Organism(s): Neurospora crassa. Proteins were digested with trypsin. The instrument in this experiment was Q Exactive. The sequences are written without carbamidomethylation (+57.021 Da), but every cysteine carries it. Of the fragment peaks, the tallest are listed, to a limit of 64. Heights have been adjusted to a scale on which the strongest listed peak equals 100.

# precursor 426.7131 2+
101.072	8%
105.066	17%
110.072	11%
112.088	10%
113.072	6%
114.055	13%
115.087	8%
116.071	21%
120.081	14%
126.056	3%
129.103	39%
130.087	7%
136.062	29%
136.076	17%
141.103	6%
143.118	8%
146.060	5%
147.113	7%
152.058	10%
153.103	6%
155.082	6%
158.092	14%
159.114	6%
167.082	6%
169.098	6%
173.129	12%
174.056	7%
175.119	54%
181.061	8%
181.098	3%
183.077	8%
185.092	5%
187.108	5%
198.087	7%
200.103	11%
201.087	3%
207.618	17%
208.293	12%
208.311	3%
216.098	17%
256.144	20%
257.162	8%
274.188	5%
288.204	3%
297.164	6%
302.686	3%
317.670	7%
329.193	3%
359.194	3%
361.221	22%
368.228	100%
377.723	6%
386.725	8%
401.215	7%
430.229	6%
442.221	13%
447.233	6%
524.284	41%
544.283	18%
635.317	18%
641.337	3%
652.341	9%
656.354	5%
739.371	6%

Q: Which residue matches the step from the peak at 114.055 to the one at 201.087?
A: Peak-to-peak difference 87.032; matches serine (S), residue mass 87.032.

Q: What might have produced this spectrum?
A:
1) (ac)-ASQYSVR	confident

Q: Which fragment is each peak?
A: 101.072 [imm Q]; 112.088 [imm R-NH3]; 114.055 [b1]; 136.076 [imm Y]; 158.092 [y1-NH3]; 175.119 [y1]; 183.077 [b2-H2O]; 201.087 [b2]; 257.162 [y2-NH3]; 274.188 [y2]; 317.670 [y5-H2O 2+]; 361.221 [y3]; 524.284 [y4]; 635.317 [y5-NH3]; 652.341 [y5]; 739.371 [y6]

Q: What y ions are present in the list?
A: y1, y2, y3, y4, y5 and y6.

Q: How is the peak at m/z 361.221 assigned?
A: The identity of the m/z 361.221 peak is y3: the last 3 residues (SVR), charge 1+.

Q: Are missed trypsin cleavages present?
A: No missed sites.